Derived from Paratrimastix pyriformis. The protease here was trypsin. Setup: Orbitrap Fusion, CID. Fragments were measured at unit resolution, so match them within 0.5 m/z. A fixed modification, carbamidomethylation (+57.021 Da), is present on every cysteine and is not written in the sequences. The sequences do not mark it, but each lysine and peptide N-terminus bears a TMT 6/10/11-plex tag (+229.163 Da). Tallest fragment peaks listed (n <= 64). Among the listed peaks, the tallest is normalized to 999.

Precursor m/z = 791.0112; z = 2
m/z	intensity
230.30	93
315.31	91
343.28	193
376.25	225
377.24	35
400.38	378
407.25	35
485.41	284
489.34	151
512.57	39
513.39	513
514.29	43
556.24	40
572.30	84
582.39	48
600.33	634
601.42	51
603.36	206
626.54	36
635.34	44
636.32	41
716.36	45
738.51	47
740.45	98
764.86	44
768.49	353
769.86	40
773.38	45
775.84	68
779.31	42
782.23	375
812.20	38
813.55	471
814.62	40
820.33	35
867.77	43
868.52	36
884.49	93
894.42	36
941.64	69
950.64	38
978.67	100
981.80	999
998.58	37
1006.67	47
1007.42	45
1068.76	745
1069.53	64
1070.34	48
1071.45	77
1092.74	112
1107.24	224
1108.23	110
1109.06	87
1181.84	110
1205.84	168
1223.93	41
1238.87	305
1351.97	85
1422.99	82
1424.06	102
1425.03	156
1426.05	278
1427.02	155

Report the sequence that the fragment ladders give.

Precursor: m/z 791.0112; charge: 2+; neutral mass: 1580.008 Da.

Series: y; read from: C-terminus; start: water plus a proton (19.018):
y1 376.25: +357.23 = K(+229.16)
y2 489.34: +113.09 = L/I
y3 603.36: +114.02 = N
y4 716.36: +113.00 = L/I
y5 813.55: +97.19 = P
y6 884.49: +70.94 = A
y7 981.80: +97.31 = P
y8 1068.76: +86.96 = S
y9 1181.84: +113.08 = L/I
y10 1238.87: +57.03 = G
Intact peptide (MH+) less the final y ion: 342.15 = L/I with the terminal +229.16

b ions, from the N-terminus, starting at a proton (1.007):
b1 343.28: +342.27 = L/I with the terminal +229.16
b2 400.38: +57.10 = G
b3 513.39: +113.01 = L/I
b4 600.33: +86.94 = S
b6 768.49: +168.16 = a gap that may be A + P (this step gives no order)
b8 978.67: +210.18 = a gap that may be L/I + P (this step gives no order)
b9 1092.74: +114.07 = N
b10 1205.84: +113.10 = L/I
Delta mass, final b ion to full peptide (MH+ minus water): 357.16 = K(+229.16)

The spectrum matches LGISPAPINLK, whose calculated mass is 1580.007 Da. The mass differences alone cannot distinguish L from I.

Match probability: 99%
Identified fragments: 315.31 [a1] | 343.28 [b1] | 376.25 [y1] | 377.24 [y1 isotope] | 400.38 [b2] | 407.25 [y5^2] | 485.41 [a3] | 489.34 [y2] | 513.39 [b3] | 514.29 [b3 isotope] | 572.30 [a4] | 582.39 [b4-H2O] | 600.33 [b4] | 601.42 [b4 isotope] | 603.36 [y3] | 716.36 [y4] | 740.45 [a6] | 768.49 [b6] | 782.23 [precursor-H2O^2] | 813.55 [y5] | 814.62 [y5 isotope] | 884.49 [y6] | 950.64 [a8] | 978.67 [b8] | 981.80 [y7] | 1068.76 [y8] | 1092.74 [b9] | 1181.84 [y9] | 1205.84 [b10] | 1238.87 [y10]